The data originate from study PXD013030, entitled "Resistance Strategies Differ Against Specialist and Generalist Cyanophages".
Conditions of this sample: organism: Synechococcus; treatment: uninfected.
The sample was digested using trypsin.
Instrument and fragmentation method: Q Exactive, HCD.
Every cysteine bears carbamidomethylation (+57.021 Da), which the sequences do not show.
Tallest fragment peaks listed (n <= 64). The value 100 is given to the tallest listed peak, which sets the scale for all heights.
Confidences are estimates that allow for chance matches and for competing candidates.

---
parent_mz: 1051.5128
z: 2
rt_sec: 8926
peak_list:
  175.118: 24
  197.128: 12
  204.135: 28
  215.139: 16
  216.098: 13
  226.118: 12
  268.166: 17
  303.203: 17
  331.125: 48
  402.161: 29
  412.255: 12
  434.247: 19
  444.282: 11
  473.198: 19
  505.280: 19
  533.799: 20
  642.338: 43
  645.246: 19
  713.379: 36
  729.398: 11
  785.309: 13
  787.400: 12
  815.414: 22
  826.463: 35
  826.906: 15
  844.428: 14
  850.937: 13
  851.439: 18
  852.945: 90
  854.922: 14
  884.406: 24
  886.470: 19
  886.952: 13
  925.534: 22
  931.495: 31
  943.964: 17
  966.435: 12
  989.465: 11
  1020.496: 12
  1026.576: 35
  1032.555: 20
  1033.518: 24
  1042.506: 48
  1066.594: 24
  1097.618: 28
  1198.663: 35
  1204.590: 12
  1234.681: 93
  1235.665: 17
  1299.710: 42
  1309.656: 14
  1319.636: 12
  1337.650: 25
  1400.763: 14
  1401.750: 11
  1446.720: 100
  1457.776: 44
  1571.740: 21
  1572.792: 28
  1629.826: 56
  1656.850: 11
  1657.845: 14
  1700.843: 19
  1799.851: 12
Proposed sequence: unidentified
Precursor neutral mass: 2101.011 Da